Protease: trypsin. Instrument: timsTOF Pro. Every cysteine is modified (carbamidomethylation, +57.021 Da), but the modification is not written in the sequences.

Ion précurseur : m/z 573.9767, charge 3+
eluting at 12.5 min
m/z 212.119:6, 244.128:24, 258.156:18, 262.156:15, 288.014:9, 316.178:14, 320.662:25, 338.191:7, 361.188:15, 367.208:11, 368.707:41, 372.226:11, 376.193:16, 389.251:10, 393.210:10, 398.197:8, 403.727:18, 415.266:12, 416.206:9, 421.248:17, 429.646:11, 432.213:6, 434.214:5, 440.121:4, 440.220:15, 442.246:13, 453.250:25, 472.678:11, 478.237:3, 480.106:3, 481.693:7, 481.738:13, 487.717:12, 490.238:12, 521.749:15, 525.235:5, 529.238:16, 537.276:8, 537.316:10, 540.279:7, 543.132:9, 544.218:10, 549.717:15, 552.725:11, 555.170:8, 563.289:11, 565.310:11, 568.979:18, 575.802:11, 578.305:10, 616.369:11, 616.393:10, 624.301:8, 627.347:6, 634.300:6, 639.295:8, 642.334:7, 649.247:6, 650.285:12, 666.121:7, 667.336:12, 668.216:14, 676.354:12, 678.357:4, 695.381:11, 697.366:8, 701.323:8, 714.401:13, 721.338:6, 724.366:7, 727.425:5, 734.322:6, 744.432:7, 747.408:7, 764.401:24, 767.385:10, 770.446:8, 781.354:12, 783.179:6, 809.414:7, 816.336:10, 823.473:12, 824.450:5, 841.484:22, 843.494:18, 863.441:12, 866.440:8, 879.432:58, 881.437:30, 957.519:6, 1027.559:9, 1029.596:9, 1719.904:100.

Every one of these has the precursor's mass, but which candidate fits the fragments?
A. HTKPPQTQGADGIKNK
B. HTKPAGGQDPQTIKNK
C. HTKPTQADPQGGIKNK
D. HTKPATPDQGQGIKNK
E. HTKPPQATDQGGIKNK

(C)
Matching b and y ions: 2 for A, 2 for B, 12 for C, 3 for D and 4 for E.

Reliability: 99%
What each peak is:
244.128  y(2)-NH3
367.208  b(3)
372.226  y(3)-NH3
389.251  y(3)
421.248  y(8)++
440.220  b(8)++
537.316  a(5)
565.310  b(5)
578.305  y(11)++
616.369  y(6)
676.354  b(6)-NH3
744.432  y(7)
764.401  b(7)
824.450  y(8)-NH3
841.484  y(8)
879.432  b(8)
1027.559  y(10)
1719.904  precursor